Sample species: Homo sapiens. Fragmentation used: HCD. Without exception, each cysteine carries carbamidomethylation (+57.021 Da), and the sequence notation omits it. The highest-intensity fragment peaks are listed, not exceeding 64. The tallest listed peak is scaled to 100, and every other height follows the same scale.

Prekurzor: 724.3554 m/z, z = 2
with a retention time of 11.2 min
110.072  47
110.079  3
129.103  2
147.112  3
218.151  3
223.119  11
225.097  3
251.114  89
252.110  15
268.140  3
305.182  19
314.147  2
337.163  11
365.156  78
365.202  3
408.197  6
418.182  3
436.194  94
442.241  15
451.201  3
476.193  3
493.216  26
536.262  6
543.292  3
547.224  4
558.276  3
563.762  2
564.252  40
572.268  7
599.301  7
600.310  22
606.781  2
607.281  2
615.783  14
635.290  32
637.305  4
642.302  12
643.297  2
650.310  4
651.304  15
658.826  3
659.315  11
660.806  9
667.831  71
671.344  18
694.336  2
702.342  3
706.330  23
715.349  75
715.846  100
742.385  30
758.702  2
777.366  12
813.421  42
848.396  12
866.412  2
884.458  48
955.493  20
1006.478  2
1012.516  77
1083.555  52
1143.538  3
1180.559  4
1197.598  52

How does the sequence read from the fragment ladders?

The precursor ion (m/z 724.3554, charge 2+) has a neutral mass of 1446.696 Da.

y ions read from the C-terminal end; the starting point is water plus a proton (19.018):
y1 147.112: +128.094 = K
y2 218.151: +71.039 = A
y3 305.182: +87.031 = S
y4 442.241: +137.059 = H
y5 543.292: +101.051 = T
y6 600.310: +57.018 = G
y7 671.344: +71.034 = A
y8 742.385: +71.041 = A
y9 813.421: +71.036 = A
y10 884.458: +71.037 = A
y11 955.493: +71.035 = A
y12 1012.516: +57.023 = G
y13 1083.555: +71.039 = A
y14 1197.598: +114.043 = N
Between the last y ion and the whole peptide (MH+): 250.11 = tentatively S + Y, order unknown

b ladder, read from the N-terminal end, beginning with a proton (1.007):
b2 251.114: +250.107 = tentatively S + Y, order unknown
b3 365.156: +114.042 = N
b4 436.194: +71.038 = A
b5 493.216: +57.022 = G
b6 564.252: +71.036 = A
b7 635.290: +71.038 = A
b8 706.330: +71.040 = A
b9 777.366: +71.036 = A
b10 848.396: +71.030 = A
b12 1006.478: +158.082 = tentatively A + S, or G + T, order unknown
b13 1143.538: +137.060 = H
Last b ion to MH+ minus water: 286.15 = a stretch that the mass alone does not identify

That gives <250.107>NAGAAAAAGTHSAK; these steps do not settle the rest.

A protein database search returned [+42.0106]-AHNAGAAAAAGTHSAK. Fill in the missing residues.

[+42.0106]-AH weighs 250.107, for the gap of 250.107.
The peptide's calculated mass is 1446.696 Da.

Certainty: confident
Marked peaks: 147.112 -> y1 | 218.151 -> y2 | 305.182 -> y3 | 442.241 -> y4 | 543.292 -> y5 | 600.310 -> y6 | 671.344 -> y7 | 742.385 -> y8 | 813.421 -> y9 | 884.458 -> y10 | 955.493 -> y11 | 1012.516 -> y12 | 1083.555 -> y13 | 1197.598 -> y14 | 599.301 -> y14^2 | 667.831 -> y15^2 | 251.114 -> b2 | 365.156 -> b3 | 436.194 -> b4 | 493.216 -> b5 | 564.252 -> b6 | 635.290 -> b7 | 706.330 -> b8 | 777.366 -> b9 | 848.396 -> b10 | 1006.478 -> b12 | 1143.538 -> b13 | 572.268 -> b13^2 | 615.783 -> b14^2 | 651.304 -> b15^2 | 129.103 -> y1-H2O | 658.826 -> y15-H2O^2 | 659.315 -> y15-NH3^2 | 418.182 -> b4-H2O | 476.193 -> b5-NH3 | 547.224 -> b6-NH3 | 606.781 -> b14-H2O^2 | 642.302 -> b15-H2O^2 | 223.119 -> a2 | 337.163 -> a3 | 408.197 -> a4 | 715.349 -> parent-H2O^2 | 715.846 -> parent-NH3^2 | 225.097 -> internal HS | 252.110 -> internal HN | 314.147 -> internal NAGA | 110.072 -> immonium H | 607.281 -> b14-H2O^2 13C